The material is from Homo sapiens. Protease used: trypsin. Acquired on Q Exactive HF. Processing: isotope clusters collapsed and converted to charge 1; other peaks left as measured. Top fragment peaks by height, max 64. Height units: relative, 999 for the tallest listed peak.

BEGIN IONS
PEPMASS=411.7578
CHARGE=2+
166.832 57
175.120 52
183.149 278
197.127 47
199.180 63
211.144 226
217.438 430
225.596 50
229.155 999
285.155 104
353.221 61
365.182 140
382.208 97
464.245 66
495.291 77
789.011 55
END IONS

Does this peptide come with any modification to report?
No, there is none to report.

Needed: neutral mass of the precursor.
821.501 Da, where the mass equals 2 times (m/z − 1.00728).

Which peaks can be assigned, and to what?
197.13,int(VP)
211.14,y2-H2O
229.16,y2
285.16,b3
365.18,b4-NH3
382.21,b4
495.29,b5

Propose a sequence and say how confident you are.
  LGNPIVPL (prob. 99%)

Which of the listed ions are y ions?
y2.

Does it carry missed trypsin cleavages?
No missed cleavages.

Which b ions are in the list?
b3, b4 and b5.